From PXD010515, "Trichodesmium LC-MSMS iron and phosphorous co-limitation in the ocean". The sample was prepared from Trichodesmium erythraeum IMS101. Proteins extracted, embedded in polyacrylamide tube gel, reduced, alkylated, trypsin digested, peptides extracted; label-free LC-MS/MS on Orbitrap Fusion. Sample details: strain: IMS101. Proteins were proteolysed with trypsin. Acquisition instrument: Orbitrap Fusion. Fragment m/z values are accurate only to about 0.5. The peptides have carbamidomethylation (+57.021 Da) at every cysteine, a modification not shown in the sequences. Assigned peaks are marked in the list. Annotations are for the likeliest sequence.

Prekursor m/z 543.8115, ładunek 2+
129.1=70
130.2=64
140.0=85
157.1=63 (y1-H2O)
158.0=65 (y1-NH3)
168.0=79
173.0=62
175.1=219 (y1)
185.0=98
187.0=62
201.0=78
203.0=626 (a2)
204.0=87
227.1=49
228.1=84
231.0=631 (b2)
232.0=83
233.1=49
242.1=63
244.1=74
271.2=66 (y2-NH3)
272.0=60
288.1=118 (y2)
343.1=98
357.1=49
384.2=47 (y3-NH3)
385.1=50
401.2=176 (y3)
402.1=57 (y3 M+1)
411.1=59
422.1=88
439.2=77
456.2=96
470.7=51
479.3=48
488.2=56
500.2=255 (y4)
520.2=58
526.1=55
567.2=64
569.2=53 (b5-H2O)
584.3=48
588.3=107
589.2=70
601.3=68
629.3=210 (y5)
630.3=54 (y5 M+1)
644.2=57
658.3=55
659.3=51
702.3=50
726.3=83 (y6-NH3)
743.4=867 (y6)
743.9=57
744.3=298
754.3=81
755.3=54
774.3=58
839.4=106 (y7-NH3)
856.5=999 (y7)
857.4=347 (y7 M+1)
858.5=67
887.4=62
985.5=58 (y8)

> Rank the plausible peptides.
TEINEVLLR (confidence 0.99)

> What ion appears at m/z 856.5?
m/z: 856.5 | Ion: y7 | Description: the last 7 residues (INEVLLR), charge 1+